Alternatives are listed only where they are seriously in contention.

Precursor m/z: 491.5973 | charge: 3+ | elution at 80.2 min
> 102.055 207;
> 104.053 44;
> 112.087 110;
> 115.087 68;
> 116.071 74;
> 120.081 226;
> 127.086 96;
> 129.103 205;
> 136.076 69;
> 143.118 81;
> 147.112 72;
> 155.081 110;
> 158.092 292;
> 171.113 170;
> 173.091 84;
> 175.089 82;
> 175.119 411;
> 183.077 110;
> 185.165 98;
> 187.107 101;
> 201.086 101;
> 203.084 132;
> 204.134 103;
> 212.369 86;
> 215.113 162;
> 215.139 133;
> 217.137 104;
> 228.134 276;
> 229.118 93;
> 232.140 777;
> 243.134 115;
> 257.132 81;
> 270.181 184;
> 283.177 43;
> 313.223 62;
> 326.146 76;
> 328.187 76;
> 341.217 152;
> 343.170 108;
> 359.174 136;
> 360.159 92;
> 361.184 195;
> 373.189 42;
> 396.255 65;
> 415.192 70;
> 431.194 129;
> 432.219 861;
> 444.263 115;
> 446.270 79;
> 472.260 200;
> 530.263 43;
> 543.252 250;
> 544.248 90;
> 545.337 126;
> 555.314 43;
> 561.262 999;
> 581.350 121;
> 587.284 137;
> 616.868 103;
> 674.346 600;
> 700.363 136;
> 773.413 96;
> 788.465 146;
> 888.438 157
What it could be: {"IGVAMIDVLEAEGR": "very strong"}
Mods: none
Molecular formula: C63H109N17O21S
Cleavages seen: 12 of 13
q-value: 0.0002
Measured neutral mass: 1471.770 Da
Order taken from the database: I1-G2
Labelled peaks:
102.055: E immonium
104.053: M immonium
112.087: R-NH3 immonium
143.118: a2+
158.092: y1-NH3+
171.113: b2+
173.091: int EA-CO
175.089: int AM-CO
175.119: y1+
183.077: int EA-H2O
201.086: int EA
203.084: int AM
215.113: y2-NH3+
215.139: int LE-CO
228.134: int GVA
229.118: int ID
232.140: y2+
243.134: int LE
270.181: b3+
313.223: a4+
328.187: int IDV
341.217: b4+
343.170: y3-H2O+
359.174: int GVAM
360.159: int MID
361.184: y3+
415.192: y4-NH3+
431.194: int AMID
432.219: y4+
444.263: a5+
472.260: b5+
543.252: y5-H2O+
561.262: y5+
674.346: y6+
700.363: b7+
773.413: y7+
888.438: y8+

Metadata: The origin of the sample is Hyphomicrobium sp. MC8b. Sample conditions: strain: MC8b; material: cells; medium: mineral minimal medium; time: exponential phase; genome: PRJEB40967. The digesting enzyme was trypsin. Acquisition instrument: Q Exactive HF.